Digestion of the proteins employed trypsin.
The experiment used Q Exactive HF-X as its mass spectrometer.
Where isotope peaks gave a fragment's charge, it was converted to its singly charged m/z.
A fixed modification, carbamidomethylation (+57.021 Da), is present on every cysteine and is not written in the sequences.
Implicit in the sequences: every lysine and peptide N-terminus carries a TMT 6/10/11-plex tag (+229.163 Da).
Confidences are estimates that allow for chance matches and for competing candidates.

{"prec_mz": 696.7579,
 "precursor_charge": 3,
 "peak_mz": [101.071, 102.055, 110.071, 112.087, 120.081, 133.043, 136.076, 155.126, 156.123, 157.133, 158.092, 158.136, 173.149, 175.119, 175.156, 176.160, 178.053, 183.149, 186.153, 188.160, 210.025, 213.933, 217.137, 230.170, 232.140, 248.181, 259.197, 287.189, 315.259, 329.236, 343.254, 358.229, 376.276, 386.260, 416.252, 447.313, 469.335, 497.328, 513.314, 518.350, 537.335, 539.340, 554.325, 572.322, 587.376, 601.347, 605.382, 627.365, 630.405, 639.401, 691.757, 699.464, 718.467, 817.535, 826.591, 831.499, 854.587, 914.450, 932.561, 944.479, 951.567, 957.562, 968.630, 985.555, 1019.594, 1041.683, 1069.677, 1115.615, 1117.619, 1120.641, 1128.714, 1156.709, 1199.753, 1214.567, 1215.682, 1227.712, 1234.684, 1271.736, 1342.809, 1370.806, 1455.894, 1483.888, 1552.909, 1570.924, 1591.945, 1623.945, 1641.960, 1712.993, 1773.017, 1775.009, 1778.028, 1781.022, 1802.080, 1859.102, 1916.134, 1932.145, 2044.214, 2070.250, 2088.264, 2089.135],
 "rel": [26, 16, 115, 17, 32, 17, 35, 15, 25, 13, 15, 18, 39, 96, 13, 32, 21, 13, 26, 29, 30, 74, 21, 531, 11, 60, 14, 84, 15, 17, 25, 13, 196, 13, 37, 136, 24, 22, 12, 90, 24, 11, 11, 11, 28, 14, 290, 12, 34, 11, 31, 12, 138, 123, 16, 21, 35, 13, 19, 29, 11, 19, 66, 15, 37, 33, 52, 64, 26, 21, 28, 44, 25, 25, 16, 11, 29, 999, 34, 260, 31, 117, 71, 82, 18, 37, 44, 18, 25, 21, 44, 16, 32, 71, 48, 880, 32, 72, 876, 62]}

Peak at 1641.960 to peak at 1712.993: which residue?
The spacing comes out at 71.033. That corresponds to alanine (A), residue mass 71.037.

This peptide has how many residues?
The peptide is 14 residues long.

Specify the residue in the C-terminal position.
It is lysine (K).

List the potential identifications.
GPLKNTSDVISAAK (0.99)

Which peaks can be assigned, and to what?
230.170: tag ion
259.197: a1
287.189: b1
376.276: y1
447.313: y2
469.335: a3
497.328: b3
518.350: y3
587.376: y4-18
605.382: y4
627.365: b8-18(2+)
718.467: y5
817.535: y6
826.591: a4
854.587: b4
932.561: y7
968.630: b5
1019.594: y8
1041.683: a6
1069.677: b6
1120.641: y9
1128.714: a7
1156.709: b7
1234.684: y10
1271.736: b8
1342.809: a9
1370.806: b9
1455.894: a10
1483.888: b10
1552.909: b11-18
1570.924: b11
1591.945: y11
1623.945: b12-18
1641.960: b12
1712.993: b13
1802.080: y13
2088.264: prec

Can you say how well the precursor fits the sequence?
The error is -1.9 ppm relative to the theoretical m/z of 696.7592.